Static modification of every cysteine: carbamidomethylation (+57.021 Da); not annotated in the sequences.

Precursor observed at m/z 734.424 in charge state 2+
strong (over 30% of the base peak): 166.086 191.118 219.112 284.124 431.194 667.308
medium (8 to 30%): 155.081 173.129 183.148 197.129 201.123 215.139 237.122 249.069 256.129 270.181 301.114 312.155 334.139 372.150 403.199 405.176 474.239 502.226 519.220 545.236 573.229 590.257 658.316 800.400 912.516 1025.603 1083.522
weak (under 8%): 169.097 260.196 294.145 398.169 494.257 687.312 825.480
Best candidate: EISLLSGN[Ammonia-loss]GVLAALK, long shot, 35%
Fragment ions:
215.14,a2
912.52,y10
312.16,b3-H2O
1025.60,y11
260.20,y2
825.48,y9

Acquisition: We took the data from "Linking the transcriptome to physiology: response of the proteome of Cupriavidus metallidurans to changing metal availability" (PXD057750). The sample was obtained from Cupriavidus metallidurans CH34. Conditions of this sample: medium: Tris-buffered mineral salt medium with sodium gluconate. The digest was prepared with trypsin. Peptides were fragmented with HCD and the spectra were recorded on Orbitrap Exploris 480.